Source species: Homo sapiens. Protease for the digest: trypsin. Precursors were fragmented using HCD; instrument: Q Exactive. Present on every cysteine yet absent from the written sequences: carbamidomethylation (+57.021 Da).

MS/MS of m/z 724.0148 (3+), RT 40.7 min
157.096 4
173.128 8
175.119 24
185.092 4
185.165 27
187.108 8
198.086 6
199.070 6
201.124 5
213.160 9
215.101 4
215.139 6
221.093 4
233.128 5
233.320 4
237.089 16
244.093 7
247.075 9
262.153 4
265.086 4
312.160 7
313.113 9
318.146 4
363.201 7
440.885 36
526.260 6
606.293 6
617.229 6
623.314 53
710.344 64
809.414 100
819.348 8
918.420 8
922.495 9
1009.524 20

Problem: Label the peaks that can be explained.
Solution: 157.096 -> internal-VG, 173.128 -> internal-SI-CO, 175.119 -> y1, 185.092 -> internal-SP, 185.165 -> a2, 187.108 -> internal-VS, 201.124 -> internal-SI, 213.160 -> b2, 215.101 -> internal-VD, 244.093 -> internal-DQ, 262.153 -> y2, 312.160 -> y5^2, 318.146 -> internal-M(ox)AV, 363.201 -> y3, 526.260 -> y4, 606.293 -> y5-NH3, 623.314 -> y5, 710.344 -> y6, 809.414 -> y7, 819.348 -> b8, 918.420 -> b9, 922.495 -> y8, 1009.524 -> y9

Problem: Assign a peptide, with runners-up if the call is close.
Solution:
- LVGSEDM(ox)AVDQSIVSPYTSR, confident

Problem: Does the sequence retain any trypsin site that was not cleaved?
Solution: Count: 0.

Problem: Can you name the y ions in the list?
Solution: y1, y2, y3, y4, y5, y6, y7, y8 and y9.

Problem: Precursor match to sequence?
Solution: Calculated m/z 724.0159 implies an error of -1.6 ppm.

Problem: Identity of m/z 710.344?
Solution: The ion at m/z 710.344 is y6, corresponding to the last 6 residues (SPYTSR), charge 1+.